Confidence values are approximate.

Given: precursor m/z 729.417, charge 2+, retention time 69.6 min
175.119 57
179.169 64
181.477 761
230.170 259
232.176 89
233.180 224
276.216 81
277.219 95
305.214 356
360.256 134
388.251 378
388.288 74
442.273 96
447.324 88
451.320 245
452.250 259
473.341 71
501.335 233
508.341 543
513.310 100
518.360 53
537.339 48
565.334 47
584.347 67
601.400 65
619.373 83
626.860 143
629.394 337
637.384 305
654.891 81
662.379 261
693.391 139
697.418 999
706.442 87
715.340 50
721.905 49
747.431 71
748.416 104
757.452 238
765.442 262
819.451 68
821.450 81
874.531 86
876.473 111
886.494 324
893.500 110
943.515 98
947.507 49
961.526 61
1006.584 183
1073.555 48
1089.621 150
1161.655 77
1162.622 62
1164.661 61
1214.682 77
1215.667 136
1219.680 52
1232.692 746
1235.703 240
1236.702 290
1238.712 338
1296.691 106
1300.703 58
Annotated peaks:
y1 +K[TMTpro]: 451.320
y2 +G: 508.341
y3 +E: 637.384
y4 +Q: 765.442
y5 +Q: 893.500
y6 +L: 1006.584
b1 +[TMTpro]-M[Oxidation]: 452.250
b2 +L: 565.334
b3 +Q: 693.391
b4 +Q: 821.450
y3-H2O: 619.373
y4-H2O: 747.431
y4-NH3: 748.416
y5-NH3: 876.473
b2-CH4SO: 501.335
b3-CH4SO: 629.394
b4-CH4SO: 757.452
b5-CH4SO: 886.494
b6-CH4SO: 943.515
a2: 537.339
parent-CH4SO 2+: 697.418
intact tag: 305.214
Best candidate: [TMTpro]-M[Oxidation]LQQEGK[TMTpro]
ID confidence: very strong, 99%
Alternatives: none found
Chemical formula: C50[13C]14H110N12[15N]4O19S
Calculated monoisotopic mass: 1456.8205 Da
Intensity explained: 46%
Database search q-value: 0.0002
Protein's organism: Mus musculus
Order not fixed by the main ion series: none

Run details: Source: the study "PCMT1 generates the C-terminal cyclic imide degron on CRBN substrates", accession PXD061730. Species in the dataset: Homo sapiens and Mus musculus. The proteins underwent trypsin digestion. Acquisition details: instrument Orbitrap Eclipse, fragmentation HCD.